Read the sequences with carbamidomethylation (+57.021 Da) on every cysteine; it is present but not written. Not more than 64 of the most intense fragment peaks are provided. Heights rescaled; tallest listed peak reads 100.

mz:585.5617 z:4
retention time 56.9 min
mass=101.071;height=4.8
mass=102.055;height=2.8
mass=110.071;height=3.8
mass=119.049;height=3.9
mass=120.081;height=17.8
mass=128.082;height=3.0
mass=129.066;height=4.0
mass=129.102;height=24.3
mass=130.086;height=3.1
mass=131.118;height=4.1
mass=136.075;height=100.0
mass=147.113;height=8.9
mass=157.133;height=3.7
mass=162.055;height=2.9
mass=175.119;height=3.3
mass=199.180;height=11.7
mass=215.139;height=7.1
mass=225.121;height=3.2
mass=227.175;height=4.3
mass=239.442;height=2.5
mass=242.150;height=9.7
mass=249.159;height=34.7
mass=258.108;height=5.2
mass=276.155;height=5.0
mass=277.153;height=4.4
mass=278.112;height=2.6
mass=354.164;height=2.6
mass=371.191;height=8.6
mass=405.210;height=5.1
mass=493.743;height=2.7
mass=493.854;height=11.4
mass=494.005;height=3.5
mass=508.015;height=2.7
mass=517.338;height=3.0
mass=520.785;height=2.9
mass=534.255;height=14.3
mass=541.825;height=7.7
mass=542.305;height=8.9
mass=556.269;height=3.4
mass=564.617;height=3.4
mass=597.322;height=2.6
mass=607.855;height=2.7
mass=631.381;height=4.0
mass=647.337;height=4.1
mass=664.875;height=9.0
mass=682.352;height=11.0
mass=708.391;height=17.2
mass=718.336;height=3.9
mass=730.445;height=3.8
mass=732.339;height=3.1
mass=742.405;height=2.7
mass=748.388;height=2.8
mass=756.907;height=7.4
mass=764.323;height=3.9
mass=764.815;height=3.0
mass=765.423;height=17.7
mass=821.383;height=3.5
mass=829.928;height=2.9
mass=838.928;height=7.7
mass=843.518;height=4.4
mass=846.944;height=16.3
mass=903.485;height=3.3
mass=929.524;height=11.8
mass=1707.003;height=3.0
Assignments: 147.11 [y1 +K], 276.16 [y2 +E], 517.34 [y4 +LK], 631.38 [y5 +N], 730.45 [y6 +V], 843.52 [y7 +I], 607.86 [y10²⁺ +N(+0.98)QK], 664.88 [y11²⁺ +N], 708.39 [y12²⁺ +S], 765.42 [y13²⁺ +N], 846.94 [y14²⁺ +Y], 903.49 [y15²⁺ +I], 277.15 [b2 +YL], 405.21 [b3 +Q], 534.26 [b4 +E], 647.34 [b5 +I], 129.10 [y1-H2O], 130.09 [y1-NH3], 541.83 [y9-NH3²⁺], 756.91 [y13-NH3²⁺], 249.16 [a2], 242.15 [internal LQ], 258.11 [internal QE], 278.11 [internal YN], 371.19 [internal LQE], 101.07 [Q immonium], 102.06 [E immonium], 136.08 [Y immonium]
Top candidate: YLQEIYNSNN(+0.98)QKIVNLKEK, probability 60%; or YLQEIYNSNNQ(+0.98)KIVNLKEK, probability 30%
The fragments leave the site open.
From protein: Fibrinogen gamma chain (FGG, P02679) | Residues: 135-153 | Species: Homo sapiens | Measured neutral mass: 2338.218 Da

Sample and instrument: The sample under study is from Homo sapiens. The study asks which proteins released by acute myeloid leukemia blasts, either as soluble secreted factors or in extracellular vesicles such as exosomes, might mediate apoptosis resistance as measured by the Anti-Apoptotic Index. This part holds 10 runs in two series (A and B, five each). Experimental condition: clinical group: acute myeloid leukemia; method: Q Exactive LC-MS/MS. Peptides were generated by digestion with trypsin. Method used for fragmentation: HCD.